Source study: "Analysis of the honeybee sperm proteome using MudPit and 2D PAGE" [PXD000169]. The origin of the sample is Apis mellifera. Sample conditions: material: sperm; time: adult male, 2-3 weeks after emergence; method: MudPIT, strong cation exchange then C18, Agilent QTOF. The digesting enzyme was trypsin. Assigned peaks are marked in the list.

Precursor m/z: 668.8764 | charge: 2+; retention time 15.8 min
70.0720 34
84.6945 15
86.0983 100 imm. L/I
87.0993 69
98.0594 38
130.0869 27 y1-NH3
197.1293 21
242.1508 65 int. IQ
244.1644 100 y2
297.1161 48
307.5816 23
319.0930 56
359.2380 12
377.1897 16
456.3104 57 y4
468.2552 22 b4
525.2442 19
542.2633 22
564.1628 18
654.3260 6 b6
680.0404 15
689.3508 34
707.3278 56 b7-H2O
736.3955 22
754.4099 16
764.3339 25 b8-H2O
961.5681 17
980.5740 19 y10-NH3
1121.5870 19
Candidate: EPIQGEAGVVIPK
Estimated confidence: 80%
Could also be: another sequence or form (20%)
Observed mass: 1335.738 Da